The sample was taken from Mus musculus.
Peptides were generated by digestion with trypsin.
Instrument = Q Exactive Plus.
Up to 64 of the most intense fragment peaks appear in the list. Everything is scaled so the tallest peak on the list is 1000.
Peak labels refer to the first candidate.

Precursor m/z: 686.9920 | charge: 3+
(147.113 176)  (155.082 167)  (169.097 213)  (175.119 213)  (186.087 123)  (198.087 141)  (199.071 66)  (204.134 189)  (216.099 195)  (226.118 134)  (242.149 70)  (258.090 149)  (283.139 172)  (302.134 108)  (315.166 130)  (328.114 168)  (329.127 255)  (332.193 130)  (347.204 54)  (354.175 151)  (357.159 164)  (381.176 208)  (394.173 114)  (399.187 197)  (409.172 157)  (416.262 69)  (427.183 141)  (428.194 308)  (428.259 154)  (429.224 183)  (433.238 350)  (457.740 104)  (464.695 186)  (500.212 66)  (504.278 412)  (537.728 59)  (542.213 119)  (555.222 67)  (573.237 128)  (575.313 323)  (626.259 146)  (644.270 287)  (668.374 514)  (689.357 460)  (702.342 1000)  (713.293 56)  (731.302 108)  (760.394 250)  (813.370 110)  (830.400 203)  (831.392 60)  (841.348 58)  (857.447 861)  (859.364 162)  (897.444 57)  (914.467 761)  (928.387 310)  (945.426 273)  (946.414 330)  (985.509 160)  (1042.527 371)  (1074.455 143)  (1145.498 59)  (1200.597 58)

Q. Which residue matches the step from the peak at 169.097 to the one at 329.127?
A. That is a gap of 160.030, so it matches cysteine (C) with carbamidomethylation (residue mass 160.031).

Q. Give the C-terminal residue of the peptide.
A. Lysine (K)

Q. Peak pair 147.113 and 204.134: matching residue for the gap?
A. The two peaks differ by 57.021; this matches glycine (G), residue mass 57.021.

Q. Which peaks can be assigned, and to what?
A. 147.113 [y1], 155.082 [internal-GP], 169.097 [b2], 186.087 [internal-AN], 198.087 [internal-SQ-H2O], 204.134 [y2], 216.099 [internal-SQ], 226.118 [internal-AGP], 258.090 [internal-PC[Carbamidomethyl]], 283.139 [internal-PAN], 315.166 [y3-NH3], 329.127 [b3], 332.193 [y3], 354.175 [internal-PANA], 357.159 [internal-PC[Carbamidomethyl]V], 428.194 [b4], 429.224 [y9^2+], 433.238 [y4], 457.740 [y10^2+], 504.278 [y5], 573.237 [internal-PC[Carbamidomethyl]VSE], 575.313 [y6], 626.259 [b6-H2O], 644.270 [b6], 689.357 [y7], 713.293 [b7-H2O], 731.302 [b7], 760.394 [y8], 841.348 [b8-H2O], 857.447 [y9], 859.364 [b8], 897.444 [y10-NH3], 914.467 [y10], 928.387 [b9-H2O], 985.509 [y11], 1042.527 [y12], 1074.455 [b11], 1145.498 [b12], 1200.597 [y14]

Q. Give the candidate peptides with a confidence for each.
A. {"APC[Carbamidomethyl]VSESQSAGAGPANAATQGK": 0.90}

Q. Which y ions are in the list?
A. y1, y2, y3, y4, y5, y6, y7, y8, y9, y10, y11, y12 and y14.

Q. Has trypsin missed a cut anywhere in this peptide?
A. None present.